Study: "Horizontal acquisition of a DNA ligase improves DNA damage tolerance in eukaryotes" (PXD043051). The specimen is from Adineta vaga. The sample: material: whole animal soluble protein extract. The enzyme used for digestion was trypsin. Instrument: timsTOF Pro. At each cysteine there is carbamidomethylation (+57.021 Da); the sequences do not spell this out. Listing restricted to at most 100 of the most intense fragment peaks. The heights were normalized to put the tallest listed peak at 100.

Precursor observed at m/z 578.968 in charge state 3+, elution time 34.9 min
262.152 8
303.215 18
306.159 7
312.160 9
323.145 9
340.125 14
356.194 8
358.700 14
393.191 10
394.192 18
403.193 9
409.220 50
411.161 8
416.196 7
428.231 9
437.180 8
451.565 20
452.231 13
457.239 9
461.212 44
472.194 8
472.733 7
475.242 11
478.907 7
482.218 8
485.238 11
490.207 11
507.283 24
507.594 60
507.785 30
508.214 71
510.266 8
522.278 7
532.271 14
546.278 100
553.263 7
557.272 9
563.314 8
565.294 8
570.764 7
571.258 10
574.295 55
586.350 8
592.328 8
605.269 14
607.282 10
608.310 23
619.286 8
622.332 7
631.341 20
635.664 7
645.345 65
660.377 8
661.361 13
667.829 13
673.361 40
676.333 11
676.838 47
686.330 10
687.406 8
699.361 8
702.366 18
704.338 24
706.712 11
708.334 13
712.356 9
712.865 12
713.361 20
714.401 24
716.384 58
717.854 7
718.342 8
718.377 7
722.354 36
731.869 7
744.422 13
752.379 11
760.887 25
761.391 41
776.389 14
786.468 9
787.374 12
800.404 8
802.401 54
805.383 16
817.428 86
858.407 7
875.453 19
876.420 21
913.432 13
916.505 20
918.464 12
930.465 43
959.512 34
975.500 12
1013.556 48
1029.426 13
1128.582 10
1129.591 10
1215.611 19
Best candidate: TLPAHSDPVTAVHFSR
Estimated confidence: 99%
Alternatives: nothing close
Elemental formula: C77H119N23O23
Matched intensity: 52%
Backbone bonds with an ion: 13 of 15
Neutral mass: 1733.882 Da
Residues the ladder does not order: T1-L2, S15-R16
Ion assignments:
262.15  y2
306.16  PAH internal
340.13  HSD internal
358.70  y6^2
393.19  PAHS internal
409.22  y3
411.16  AHSD internal
437.18  HSDP internal
475.24  y13^3
507.28  y9^2
507.59  y14^3
507.79  y9^2+i
508.21  PAHSD internal
510.27  b10^2
546.28  y4
605.27  PAHSDP internal
608.31  y11^2
645.35  y5
667.83  y12-18^2
676.84  y12^2
699.36  y6-17
704.34  b7-18
712.36  y13^2
716.38  y6
722.35  b7
752.38  y14-17^2
760.89  y14^2
761.39  y14^2+i
800.40  y7-17
817.43  y7
916.51  y8
918.46  b9
1013.56  y9
1128.58  y10
1129.59  y10+i
1215.61  y11